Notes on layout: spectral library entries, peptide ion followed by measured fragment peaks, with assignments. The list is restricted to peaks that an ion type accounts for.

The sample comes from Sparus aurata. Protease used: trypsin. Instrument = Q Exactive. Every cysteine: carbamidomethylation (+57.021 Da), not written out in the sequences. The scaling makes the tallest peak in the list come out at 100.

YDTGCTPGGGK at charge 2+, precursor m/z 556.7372
84.082 18 imm(K-NH3)
129.103 55 y1-H2O
130.087 4 y1-NH3
131.082 2 int TG-CO
133.043 7 imm(C(cam))
136.076 100 imm(Y)
147.113 8 y1
155.082 3 int PG
159.077 5 int TG
199.108 5 int TP
204.135 3 y2
217.083 4 int DT
251.103 27 a2
261.157 5 y3
269.125 3 int PGGG
279.098 30 b2
318.178 6 y4
380.145 3 b3
408.687 4 y9-H2O 2+
415.231 63 y5
419.158 2 b4-H2O
466.202 4 y10-H2O 2+
498.268 3 y6-H2O
516.279 17 y6
676.310 9 y7
733.330 15 y8
816.368 2 y9-H2O
834.379 15 y9
931.395 2 y10-H2O
949.404 5 y10
ID confidence: 0.99

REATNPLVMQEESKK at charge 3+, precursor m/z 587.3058
129.102 15 y1-H2O
130.086 3 y1-NH3
147.113 5 y1
183.149 5 int PL-CO
203.121 1 int VM-CO
211.144 2 int PL
212.103 1 int NP
216.134 3 int SK
220.616 1 b4-H2O 2+
231.116 1 int VM
258.108 1 int QE
260.106 3 int MQ
277.637 4 b5-H2O 2+
286.642 1 b5 2+
335.169 9 b6 2+
359.174 1 int VMQ
362.239 5 y3
383.198 1 b7-NH3 2+
391.711 3 b7 2+
458.235 3 b4
473.271 2 y4-H2O
491.283 4 y4
518.189 2 int MQEE
544.281 3 a5
555.252 2 b5-NH3
572.278 100 b5
602.315 1 y5-H2O
620.323 6 y5
730.374 2 y6-H2O
731.355 5 y6-NH3
748.381 7 y6
754.419 4 a7
782.414 13 b7
853.488 3 a8
879.422 26 y7
881.489 6 b8
960.479 1 y8-H2O
978.490 27 y8
1091.577 2 y9
ID confidence: 0.99

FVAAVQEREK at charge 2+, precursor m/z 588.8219
84.045 8 imm(E-H2O)
84.081 27 imm(K-NH3)
101.071 5 imm(Q)
102.055 9 imm(E)
115.087 6 int AA-CO
120.081 89 imm(F)
129.102 51 y1-H2O
130.086 9 y1-NH3
143.081 5 int AA
143.118 4 int VA-CO
147.113 15 y1
171.112 3 int VA
219.149 100 a2
242.150 8 int VAA
247.144 50 b2
318.181 29 b3
341.217 12 int VAAV
361.223 6 a4
389.217 10 b4
394.717 5 y6 2+
430.234 15 y7 2+
432.257 8 y3
442.247 4 b8-H2O 2+
465.754 24 y8 2+
515.287 10 y9 2+
561.298 8 y4
579.813 4 prec-H2O 2+
672.329 4 y5-NH3
689.358 33 y5
788.425 22 y6
859.461 24 y7
930.499 63 y8
ID confidence: 0.99

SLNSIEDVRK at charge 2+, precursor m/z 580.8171
84.045 20 imm(E-H2O)
84.081 43 imm(K-NH3)
86.097 91 imm(L/I)
87.056 21 imm(N)
129.102 40 y1-H2O
147.113 31 y1
173.128 100 a2
201.123 35 b2
297.155 13 b3-H2O
402.280 35 y3
517.306 14 y4
646.350 27 y5
ID confidence: 0.98